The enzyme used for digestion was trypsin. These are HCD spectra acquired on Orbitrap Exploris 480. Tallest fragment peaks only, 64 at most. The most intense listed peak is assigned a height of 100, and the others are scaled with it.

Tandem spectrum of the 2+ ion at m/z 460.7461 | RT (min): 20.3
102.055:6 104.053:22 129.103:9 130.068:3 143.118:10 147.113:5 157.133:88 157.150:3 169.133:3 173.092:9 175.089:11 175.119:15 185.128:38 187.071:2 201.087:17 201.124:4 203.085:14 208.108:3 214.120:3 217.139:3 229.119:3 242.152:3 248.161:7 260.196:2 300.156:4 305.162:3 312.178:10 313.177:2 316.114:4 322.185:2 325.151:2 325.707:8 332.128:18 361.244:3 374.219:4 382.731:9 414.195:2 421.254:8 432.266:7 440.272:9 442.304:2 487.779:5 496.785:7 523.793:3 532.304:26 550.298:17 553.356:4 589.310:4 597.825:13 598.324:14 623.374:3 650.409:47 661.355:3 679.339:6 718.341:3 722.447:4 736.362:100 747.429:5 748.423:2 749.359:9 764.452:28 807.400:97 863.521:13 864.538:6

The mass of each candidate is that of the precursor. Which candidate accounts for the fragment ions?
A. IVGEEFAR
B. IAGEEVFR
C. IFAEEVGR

Option B.

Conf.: 99%
Peak identities: 736.362 is y6, 807.400 is y7, 157.133 is a2, 185.128 is b2, 550.298 is y4, 175.119 is y1, 421.254 is y3, 102.055 is imm E, 679.339 is y5, 201.124 is internal-EV-CO, 316.114 is internal-GEE, 229.119 is internal-EV, 242.152 is b3, 305.162 is y2-NH3, 322.185 is y2, 187.071 is internal-GE
Probable co-eluting peptide: ALMAEVNPLKHR (3+, m/z 460.26): 312.178 is y2, 440.272 is y3, 553.356 is y4, 650.409 is y5, 764.452 is y6, 863.521 is y7